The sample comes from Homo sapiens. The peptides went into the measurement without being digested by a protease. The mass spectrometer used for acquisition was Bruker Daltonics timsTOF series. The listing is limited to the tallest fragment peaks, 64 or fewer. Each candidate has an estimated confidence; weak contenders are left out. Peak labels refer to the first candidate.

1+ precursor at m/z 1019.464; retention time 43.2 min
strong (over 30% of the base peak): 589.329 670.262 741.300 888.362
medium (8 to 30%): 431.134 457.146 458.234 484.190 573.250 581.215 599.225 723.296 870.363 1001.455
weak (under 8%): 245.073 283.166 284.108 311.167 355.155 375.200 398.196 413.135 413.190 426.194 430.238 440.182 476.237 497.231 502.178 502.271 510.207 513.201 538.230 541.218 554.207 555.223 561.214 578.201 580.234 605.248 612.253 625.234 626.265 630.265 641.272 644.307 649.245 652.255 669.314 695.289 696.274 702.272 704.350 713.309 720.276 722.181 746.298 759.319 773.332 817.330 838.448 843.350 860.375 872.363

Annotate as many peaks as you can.
int ED 245.073
int PAAA 311.167
int DPAA 355.155
b4 431.134
int PAAAF 458.234
b6-H2O 581.215
y6 589.329
b6 599.225
b7-H2O 652.255
b7 670.262
y7 704.350
a8 713.309
b8-H2O 723.296
b8 741.300
a9 860.375
b9-H2O 870.363
b9 888.362
precursor-H2O 1001.455

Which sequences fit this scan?
GEEDPAAAFL (prob. 0.99)

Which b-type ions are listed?
b4, b6, b7, b8 and b9.

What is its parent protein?
Clathrin light chain A (CLTA, P09496), residues 27 to 36.